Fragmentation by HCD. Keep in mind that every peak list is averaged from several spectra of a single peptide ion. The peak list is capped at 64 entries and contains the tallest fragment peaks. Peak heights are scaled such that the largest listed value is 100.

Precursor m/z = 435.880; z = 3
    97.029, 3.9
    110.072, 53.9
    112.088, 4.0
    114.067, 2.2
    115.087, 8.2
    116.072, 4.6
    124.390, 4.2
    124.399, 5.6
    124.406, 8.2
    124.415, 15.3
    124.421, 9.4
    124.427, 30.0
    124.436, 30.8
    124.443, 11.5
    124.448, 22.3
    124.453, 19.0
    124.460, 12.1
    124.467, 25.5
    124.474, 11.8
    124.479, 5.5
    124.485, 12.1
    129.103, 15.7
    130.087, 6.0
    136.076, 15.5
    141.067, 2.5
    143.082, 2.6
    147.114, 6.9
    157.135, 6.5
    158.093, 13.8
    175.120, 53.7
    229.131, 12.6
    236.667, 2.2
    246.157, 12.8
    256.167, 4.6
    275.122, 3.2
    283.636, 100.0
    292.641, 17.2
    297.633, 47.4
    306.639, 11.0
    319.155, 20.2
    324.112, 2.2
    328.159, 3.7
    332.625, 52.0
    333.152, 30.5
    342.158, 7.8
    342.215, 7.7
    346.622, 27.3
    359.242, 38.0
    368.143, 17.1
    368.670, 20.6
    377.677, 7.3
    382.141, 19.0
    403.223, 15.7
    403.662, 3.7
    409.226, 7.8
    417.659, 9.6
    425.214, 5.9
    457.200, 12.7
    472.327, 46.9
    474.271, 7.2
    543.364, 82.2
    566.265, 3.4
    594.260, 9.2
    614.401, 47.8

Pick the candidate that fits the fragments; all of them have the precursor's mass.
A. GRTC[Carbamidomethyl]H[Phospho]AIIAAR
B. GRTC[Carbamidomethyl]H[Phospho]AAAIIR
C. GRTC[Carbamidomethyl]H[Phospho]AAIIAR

Option C. How many b and y ions match? 8 for A, 10 for B and 12 for C.

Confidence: 99%
Labelled peaks: 175.12 (y1) | 246.16 (y2) | 359.24 (y3) | 472.33 (y4) | 236.67 (y4^2) | 543.36 (y5) | 614.40 (y6) | 158.09 (b3^2) | 346.62 (b5^2) | 382.14 (b6^2) | 417.66 (b7^2) | 566.27 (b10^2) | 229.13 (y2-NH3) | 342.22 (y3-NH3) | 457.20 (b4-H2O) | 403.22 (parent-H3PO4^3) | 115.09 (internal AA-CO) | 143.08 (internal AA) | 256.17 (internal AAI) | 110.07 (imm. H) | 112.09 (imm. R-NH3)